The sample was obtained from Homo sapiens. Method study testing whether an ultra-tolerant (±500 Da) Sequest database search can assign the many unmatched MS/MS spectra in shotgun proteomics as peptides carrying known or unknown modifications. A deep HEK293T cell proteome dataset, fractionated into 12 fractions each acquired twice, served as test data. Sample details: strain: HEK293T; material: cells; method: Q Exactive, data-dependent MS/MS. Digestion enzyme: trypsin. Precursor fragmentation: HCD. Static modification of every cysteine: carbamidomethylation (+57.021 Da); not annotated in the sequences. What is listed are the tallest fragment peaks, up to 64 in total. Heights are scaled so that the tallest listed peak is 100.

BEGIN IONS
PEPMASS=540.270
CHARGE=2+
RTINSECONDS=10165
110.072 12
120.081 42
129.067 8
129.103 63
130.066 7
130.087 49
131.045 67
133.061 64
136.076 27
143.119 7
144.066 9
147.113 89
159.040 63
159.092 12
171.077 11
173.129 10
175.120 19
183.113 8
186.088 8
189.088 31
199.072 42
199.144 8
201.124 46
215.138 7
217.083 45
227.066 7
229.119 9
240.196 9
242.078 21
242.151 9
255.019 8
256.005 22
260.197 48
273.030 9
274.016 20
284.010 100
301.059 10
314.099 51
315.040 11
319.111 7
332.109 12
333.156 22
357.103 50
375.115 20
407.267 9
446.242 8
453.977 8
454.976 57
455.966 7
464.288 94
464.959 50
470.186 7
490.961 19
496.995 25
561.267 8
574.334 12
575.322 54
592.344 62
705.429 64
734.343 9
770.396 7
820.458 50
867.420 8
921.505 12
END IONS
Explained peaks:
* 147.113 = y1 +K
* 260.197 = y2 +L
* 407.267 = y3 +F
* 464.288 = y4 +G
* 592.344 = y5 +Q
* 705.429 = y6 +I
* 820.458 = y7 +D
* 921.505 = y8 +T
* 159.040 = b1 +[+43.0058]-D
* 375.115 = b3 +TD
* 129.103 = y1-18
* 130.087 = y1-17
* 575.322 = y5-17
* 242.078 = b2-18
* 357.103 = b3-18
* 470.186 = b4-18
* 131.045 = a1
* 186.088 = internal QG
* 189.088 = internal TD-28
* 199.072 = internal TD-18
* 201.124 = internal DI-28
* 217.083 = internal TD
* 229.119 = internal DI
* 242.151 = internal IQ
* 333.156 = internal QGF
* 446.242 = internal IQGF
* 120.081 = immonium F
Candidate sequences: {"[+43.0058]-DTDIQGFLK": "90%"}
Formula: C47H74N12O17
Theoretical neutral mass: 1078.5295 Da
Explained intensity: 61%
Species: Homo sapiens
Precursor neutral mass: 1078.525 Da
Order taken from the database: none